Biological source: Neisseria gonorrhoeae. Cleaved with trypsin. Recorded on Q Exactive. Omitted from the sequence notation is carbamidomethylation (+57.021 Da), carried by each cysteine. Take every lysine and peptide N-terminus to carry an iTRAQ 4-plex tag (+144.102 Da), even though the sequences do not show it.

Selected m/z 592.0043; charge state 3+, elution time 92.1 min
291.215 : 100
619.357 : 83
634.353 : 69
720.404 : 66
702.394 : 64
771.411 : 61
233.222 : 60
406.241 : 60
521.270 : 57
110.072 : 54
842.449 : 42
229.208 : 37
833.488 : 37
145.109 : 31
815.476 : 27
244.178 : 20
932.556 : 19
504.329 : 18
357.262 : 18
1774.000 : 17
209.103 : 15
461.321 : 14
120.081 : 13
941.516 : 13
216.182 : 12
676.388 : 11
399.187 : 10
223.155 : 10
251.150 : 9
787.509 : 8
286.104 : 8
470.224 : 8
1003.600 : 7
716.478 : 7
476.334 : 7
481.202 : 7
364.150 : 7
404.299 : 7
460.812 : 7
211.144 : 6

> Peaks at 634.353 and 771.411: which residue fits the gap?
For a gap of 137.058, the match is histidine (H), with residue mass 137.059.

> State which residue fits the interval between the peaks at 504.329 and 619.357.
The peaks are 115.028 apart, matching aspartate (D) with residue mass 115.027.

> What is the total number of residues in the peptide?
13 residues in total.

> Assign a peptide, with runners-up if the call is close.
{"VLFDTLVAHLDDK": "99%"}

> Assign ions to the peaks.
imm. H (110.072), imm. F (120.081), cleaved tag (145.109), AH internal (209.103), a1+ (216.182), HL-CO internal (223.155), b1+ (244.178), HL internal (251.150), y1+ (291.215), b2+ (357.262), FDT internal (364.150), y2+ (406.241), a3+ (476.334), HLDD internal (481.202), b3+ (504.329), y3+ (521.270), b4+ (619.357), y4+ (634.353), b5-H2O+ (702.394), b5+ (720.404), y5+ (771.411), b6-H2O+ (815.476), b6+ (833.488), y6+ (842.449), b7+ (932.556), y7+ (941.516), b8+ (1003.600), prec+ (1774.000)

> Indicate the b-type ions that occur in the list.
b1, b2, b3, b4, b5, b6, b7 and b8.

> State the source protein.
Protein-L-isoaspartate O-methyltransferase (pcm, A0A1D3IYS3), residues 196 to 208 (shared; other genes: 1).